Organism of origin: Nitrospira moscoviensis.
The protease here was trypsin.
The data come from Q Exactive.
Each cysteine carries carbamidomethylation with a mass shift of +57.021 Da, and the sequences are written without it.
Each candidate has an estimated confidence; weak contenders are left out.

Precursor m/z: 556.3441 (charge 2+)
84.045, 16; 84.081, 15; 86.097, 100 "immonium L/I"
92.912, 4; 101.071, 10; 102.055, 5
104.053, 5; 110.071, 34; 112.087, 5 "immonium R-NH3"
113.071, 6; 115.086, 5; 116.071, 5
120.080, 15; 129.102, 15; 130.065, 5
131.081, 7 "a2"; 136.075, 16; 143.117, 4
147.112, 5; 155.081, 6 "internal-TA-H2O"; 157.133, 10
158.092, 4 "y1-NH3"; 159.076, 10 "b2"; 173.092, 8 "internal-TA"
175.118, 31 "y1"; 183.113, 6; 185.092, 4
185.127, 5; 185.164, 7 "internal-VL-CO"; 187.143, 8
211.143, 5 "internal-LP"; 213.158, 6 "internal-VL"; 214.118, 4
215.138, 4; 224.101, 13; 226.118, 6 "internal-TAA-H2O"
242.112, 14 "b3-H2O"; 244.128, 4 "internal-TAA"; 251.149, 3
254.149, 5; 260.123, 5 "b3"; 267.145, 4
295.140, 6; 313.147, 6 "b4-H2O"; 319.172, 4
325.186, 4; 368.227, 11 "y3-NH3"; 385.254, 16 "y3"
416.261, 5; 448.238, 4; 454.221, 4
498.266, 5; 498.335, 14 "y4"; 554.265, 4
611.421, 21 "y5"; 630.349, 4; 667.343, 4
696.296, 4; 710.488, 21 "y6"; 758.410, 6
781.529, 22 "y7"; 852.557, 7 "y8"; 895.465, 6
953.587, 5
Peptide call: GTTAAVLLPLR (confidence 99%)
PTMs: none; Chemical formula: C50H90N14O14; Theoretical neutral mass: 1110.6761 Da; Mass error: -2.2 ppm; Intensity explained: 53%; Bond coverage: 8 of 10; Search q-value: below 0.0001; Stretches of unproven order: G1-T2, P9-L10